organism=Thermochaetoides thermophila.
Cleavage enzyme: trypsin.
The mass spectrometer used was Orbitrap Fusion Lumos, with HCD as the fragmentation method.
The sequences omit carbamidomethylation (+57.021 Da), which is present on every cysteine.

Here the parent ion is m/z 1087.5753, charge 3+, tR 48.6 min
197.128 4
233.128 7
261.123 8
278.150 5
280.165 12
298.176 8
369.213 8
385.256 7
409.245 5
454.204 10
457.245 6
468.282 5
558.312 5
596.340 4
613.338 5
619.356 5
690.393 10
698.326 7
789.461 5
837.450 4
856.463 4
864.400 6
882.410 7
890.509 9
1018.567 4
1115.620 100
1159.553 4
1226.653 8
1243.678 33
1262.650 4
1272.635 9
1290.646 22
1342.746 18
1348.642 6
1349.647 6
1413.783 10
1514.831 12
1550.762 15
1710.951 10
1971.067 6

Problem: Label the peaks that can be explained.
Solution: 385.256 is y_3 +PLR, 619.356 is y_5 +SF, 690.393 is y_6 +A, 789.461 is y_7 +V, 890.509 is y_8 +T, 1018.567 is y_9 +Q, 1115.620 is y_10 +P, 558.312 is y_10 2+, 1243.678 is y_11 +Q, 1342.746 is y_12 +V, 1413.783 is y_13 +A, 1514.831 is y_14 +T, 1710.951 is y_16 +PV, 1971.067 is y_18 +PY, 454.204 is b_4, 698.326 is b_6 +PF, 882.410 is b_8 +PS, 1290.646 is b_12, 1550.762 is b_14 +PY, 1226.653 is y_11-NH3, 613.338 is y_11-H2O 2+, 864.400 is b_8-H2O, 1159.553 is b_11-H2O, 1272.635 is b_12-H2O, 1262.650 is a_12, 197.128 is internal PV, 233.128 is internal PY-CO, 261.123 is internal PY, 280.165 is internal PVT-H2O, 298.176 is internal PVT, 369.213 is internal PVTA, 409.245 is internal PPTI, 457.245 is internal PYPV, 468.282 is internal PVTAV, 596.340 is internal PVTAVQ

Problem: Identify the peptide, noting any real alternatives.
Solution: {"SQHTPFPSPPTIPYPVTAVQPQTVASFPLR": "99%"}

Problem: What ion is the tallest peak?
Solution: m/z 1115.620 = y_10; the last 10 residues (PQTVASFPLR), charge 1+.